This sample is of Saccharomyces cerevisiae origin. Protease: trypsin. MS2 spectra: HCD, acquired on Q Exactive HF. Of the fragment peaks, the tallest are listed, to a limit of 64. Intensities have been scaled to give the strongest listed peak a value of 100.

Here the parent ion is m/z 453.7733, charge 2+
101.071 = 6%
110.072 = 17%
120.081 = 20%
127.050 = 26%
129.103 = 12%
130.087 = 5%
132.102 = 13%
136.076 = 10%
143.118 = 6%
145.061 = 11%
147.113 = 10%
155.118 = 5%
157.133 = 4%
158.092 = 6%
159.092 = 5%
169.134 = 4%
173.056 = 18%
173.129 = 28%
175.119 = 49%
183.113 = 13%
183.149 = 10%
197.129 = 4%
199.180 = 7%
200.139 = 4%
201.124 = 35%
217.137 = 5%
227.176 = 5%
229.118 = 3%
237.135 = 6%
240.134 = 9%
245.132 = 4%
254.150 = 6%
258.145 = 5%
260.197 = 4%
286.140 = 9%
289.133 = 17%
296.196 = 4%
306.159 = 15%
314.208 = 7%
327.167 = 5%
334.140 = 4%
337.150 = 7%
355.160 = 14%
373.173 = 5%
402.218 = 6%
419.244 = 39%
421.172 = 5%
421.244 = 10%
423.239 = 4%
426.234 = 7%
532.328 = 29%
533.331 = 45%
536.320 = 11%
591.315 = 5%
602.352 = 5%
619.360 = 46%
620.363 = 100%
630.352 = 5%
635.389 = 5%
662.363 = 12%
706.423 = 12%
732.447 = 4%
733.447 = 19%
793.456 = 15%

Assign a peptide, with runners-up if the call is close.
1. LSAVLTFR (99%)

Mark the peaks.
y1: 175.119
y3: 423.239
y4: 536.320
y5: 635.389
y6: 706.423
y7: 793.456
b2: 201.124
y1-NH3: 158.092
b2-H2O: 183.113
b3-H2O: 254.150
a2: 173.129
int SAV-H2O: 240.134
int SAV: 258.145
int VLT-H2O: 296.196
int VLT: 314.208
Imm-F: 120.081

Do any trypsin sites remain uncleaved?
The peptide contains none.

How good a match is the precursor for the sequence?
The m/z calculates to 453.7740, so the error is -1.5 ppm.